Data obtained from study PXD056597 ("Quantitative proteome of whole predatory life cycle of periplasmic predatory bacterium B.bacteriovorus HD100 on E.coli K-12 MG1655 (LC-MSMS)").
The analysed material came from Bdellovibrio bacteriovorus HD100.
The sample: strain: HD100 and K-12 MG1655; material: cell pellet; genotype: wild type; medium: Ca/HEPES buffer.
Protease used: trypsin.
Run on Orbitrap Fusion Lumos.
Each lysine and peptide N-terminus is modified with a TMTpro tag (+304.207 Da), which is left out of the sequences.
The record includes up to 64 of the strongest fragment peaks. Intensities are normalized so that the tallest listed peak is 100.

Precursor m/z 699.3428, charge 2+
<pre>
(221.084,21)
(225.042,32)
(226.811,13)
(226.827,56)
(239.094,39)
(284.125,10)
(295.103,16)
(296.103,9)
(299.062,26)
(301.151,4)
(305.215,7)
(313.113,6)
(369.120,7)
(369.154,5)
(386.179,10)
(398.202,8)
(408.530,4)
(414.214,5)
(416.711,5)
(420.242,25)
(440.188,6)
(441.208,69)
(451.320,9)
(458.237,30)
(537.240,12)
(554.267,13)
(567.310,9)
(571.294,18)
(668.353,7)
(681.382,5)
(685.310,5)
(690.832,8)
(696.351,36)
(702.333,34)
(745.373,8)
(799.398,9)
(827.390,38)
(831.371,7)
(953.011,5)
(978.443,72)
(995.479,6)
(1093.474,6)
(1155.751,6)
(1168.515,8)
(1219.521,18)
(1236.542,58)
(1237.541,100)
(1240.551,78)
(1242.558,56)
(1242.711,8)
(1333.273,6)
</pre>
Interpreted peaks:
978.44 y8
827.39 b4
696.35 b3
702.33 y6
420.24 b1
571.29 y5
554.27 y5-NH3
386.18 y3-NH3
567.31 b2
799.40 a4
690.83 precursor-NH3^2
831.37 y7
305.22 tag ion
668.35 a3
995.48 b6
685.31 y6-NH3
Call: DFEMPANNR
Match probability: 99%
Calculated monoisotopic mass: 1396.6730 Da | Cleavages seen: 5 of 8 | Protein match: Methylase (Bd3687, Q6MH69) | Residues: 183-191 | Taxon: Bdellovibrio bacteriovorus | Measured neutral mass: 1396.671 Da